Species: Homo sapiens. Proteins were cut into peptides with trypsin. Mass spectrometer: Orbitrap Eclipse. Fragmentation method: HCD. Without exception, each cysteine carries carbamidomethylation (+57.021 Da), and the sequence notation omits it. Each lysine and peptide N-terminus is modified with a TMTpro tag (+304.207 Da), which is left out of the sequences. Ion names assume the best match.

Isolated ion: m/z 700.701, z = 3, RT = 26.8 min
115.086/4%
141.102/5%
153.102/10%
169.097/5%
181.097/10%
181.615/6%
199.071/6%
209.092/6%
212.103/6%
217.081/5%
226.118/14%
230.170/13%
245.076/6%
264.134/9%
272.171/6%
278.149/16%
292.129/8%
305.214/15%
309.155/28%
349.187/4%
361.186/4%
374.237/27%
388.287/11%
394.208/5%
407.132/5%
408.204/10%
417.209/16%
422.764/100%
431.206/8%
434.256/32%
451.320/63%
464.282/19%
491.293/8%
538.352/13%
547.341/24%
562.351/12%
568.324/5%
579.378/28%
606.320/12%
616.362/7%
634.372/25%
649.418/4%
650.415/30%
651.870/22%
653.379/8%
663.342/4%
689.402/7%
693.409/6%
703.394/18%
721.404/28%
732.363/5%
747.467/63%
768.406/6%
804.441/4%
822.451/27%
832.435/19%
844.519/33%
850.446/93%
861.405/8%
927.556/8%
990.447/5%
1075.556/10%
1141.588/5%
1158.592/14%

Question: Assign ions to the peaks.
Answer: internal PA-CO (141.102); internal PA (169.097); internal SE-H2O (199.071); internal SE (217.081); internal PQ (226.118); whole tag (305.214); y4(2+) (374.237); internal PPAQ (394.208); internal PQT[Phospho] (407.132); y5(2+) (422.764); b1 (434.256); y1 (451.320); y6-H3PO4(2+) (464.282); b2 (547.341); y2-NH3 (562.351); y2 (579.378); b3-H2O (616.362); b3 (634.372); y3 (650.415); a4 (693.409); b4-H2O (703.394); b4 (721.404); y4 (747.467); a5 (822.451); b5-H2O (832.435); y5 (844.519); b5 (850.446); y6-H3PO4 (927.556); b7 (1075.556); b8-H3PO4 (1158.592)

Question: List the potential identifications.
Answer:
#1 ELSSEPQT[Phospho]PPAQK, 99%

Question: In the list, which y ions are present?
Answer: y1, y2, y3, y4 and y5.